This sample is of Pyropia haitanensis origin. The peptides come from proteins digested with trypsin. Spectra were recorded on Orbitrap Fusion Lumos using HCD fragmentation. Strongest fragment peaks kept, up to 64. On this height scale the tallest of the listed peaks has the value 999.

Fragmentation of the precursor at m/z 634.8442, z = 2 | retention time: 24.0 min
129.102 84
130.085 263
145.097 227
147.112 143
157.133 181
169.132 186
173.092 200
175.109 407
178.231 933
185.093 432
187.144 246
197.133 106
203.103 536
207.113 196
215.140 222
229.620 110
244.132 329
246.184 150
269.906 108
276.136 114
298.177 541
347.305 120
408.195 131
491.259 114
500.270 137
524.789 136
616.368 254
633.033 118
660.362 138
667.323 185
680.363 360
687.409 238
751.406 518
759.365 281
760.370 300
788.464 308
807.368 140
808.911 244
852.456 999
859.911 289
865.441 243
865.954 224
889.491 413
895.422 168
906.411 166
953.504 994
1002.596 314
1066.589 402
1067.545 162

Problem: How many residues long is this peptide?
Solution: 12 residues in total.

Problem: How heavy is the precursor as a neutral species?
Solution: Applying (m/z − 1.00728) × 2 yields 1267.674 Da.

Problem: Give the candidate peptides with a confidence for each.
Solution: TTLTTASSM(+15.99)LVK
How sure: confident

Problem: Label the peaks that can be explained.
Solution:
y1 +K	147.112
y2 +V	246.184
y6	680.363
y7 +A	751.406
y8 +T	852.456
y9 +T	953.504
y10 +L	1066.589
b2 +TT	203.103
y1-H2O	129.102
y1-NH3	130.085
y6-CH4SO	616.368
y7-CH4SO	687.409
y10-CH4SO	1002.596
y10-H2O^2	524.789
b2-H2O	185.093
b3-H2O	298.177
b5-H2O	500.270
a2	175.109
int. TA-CO	145.097
int. TA	173.092
int. TL-CO	187.144
int. TL	215.140

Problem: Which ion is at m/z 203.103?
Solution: That peak, m/z 203.103, is b2: the first 2 residues (TT), charge 1+.

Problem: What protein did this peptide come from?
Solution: ATP synthase subunit b', chloroplastic (atpF2, Q1XDP2, Pyropia yezoensis), residues 58 to 69 (shared; other genes: 1).